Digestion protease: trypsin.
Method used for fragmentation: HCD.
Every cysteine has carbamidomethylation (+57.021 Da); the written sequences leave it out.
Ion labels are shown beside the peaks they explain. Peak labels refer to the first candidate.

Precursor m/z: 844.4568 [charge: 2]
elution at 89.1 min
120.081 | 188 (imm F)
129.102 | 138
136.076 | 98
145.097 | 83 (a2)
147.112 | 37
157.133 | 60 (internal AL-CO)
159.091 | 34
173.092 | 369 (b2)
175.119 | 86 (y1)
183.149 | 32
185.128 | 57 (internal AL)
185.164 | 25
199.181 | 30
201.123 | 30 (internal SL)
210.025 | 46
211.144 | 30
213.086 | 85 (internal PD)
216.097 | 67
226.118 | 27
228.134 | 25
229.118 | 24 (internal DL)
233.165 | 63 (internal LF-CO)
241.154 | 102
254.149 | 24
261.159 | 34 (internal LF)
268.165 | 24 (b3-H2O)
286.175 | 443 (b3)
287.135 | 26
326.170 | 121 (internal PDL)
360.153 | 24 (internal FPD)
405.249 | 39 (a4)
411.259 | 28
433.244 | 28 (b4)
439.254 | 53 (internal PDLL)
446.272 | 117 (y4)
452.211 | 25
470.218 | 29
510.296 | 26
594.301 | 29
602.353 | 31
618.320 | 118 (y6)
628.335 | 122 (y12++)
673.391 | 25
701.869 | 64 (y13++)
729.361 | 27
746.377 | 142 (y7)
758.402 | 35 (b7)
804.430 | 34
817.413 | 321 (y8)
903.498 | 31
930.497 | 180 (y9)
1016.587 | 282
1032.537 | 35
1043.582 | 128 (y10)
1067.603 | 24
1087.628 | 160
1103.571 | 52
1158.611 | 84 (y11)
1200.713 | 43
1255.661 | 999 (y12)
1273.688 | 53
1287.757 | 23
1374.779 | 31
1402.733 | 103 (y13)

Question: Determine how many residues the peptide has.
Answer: It has 16 residues.

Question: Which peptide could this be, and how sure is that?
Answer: TALFPDLLAQGN[Deamidated]ASLR
Certainty: very strong, 99%

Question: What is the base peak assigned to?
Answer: Ion: y12. m/z: 1255.661. Corresponds to the last 12 residues (PDLLAQGNASLR), charge 1+.

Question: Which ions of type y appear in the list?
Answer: y1, y4, y6, y7, y8, y9, y10, y11, y12 and y13.